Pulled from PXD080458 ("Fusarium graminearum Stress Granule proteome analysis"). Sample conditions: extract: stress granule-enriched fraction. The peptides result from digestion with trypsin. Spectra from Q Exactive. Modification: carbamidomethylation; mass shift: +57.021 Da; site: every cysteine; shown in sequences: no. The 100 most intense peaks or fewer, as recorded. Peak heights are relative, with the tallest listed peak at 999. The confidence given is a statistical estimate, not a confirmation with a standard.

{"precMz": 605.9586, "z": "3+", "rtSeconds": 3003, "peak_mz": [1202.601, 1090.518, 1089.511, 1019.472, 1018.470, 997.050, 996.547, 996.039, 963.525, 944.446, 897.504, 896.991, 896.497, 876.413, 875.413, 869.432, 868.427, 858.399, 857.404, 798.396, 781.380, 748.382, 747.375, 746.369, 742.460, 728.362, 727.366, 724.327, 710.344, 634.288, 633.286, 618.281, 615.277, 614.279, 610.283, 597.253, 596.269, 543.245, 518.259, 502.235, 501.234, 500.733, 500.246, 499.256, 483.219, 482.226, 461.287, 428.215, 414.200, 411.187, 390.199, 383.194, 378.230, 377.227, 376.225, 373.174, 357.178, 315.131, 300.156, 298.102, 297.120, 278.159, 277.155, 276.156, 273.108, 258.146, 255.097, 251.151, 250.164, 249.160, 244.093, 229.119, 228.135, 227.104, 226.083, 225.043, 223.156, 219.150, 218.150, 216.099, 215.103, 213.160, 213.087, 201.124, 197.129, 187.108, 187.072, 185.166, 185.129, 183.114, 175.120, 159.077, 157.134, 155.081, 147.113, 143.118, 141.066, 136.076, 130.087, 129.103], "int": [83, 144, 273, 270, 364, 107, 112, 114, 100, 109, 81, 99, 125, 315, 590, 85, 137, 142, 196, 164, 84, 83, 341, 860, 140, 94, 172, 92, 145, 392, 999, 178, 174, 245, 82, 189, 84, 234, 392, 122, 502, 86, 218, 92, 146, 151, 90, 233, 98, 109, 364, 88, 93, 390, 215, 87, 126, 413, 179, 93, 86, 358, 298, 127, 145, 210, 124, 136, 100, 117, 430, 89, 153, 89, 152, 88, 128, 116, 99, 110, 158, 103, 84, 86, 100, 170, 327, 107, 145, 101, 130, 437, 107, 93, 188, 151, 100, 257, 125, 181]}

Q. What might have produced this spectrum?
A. DALNEALAE(+14.02)ELDQNEK (90%)

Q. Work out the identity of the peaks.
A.
- 147.113: y1
- 276.156: y2
- 390.199: y3
- 518.259: y4
- 633.286: y5
- 746.369: y6
- 875.413: y7
- 1018.470: y8
- 1089.511: y9
- 1202.601: y10
- 187.072: b2
- 300.156: b3
- 414.200: b4
- 543.245: b5
- 614.279: b6
- 727.366: b7
- 798.396: b8
- 129.103: y1-H2O
- 130.087: y1-NH3
- 258.146: y2-H2O
- 373.174: y3-NH3
- 500.246: y4-H2O
- 501.234: y4-NH3
- 857.404: y7-H2O
- 500.733: y8-H2O^2+
- 596.269: b6-H2O
- 597.253: b6-NH3
- 710.344: b7-NH3
- 781.380: b8-NH3
- 159.077: a2
- 157.134: int(AL-CO)
- 185.129: int(AL)
- 187.108: int(AE(+14.02)-CO)
- 201.124: int(LD-CO)
- 215.103: int(AE(+14.02))
- 216.099: int(NE-CO)
- 226.083: int(NE-H2O)
- 228.135: int(LN)
- 229.119: int(LD)
- 244.093: int(NE)
- 255.097: int(E(+14.02)E-H2O)
- 273.108: int(E(+14.02)E)
- 297.120: int(NEA-H2O)
- 315.131: int(NEA)
- 357.178: int(LNE)
- 428.215: int(ALNE)
- 502.235: y4-NH3 isotope
- 615.277: b6 isotope
- 634.288: y5 isotope
- 747.375: y6 isotope
- 748.382: y6 2nd isotope
- 876.413: y7 isotope
- 1019.472: y8 isotope
- 1090.518: y9 isotope

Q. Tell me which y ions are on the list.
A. y1, y2, y3, y4, y5, y6, y7, y8, y9 and y10.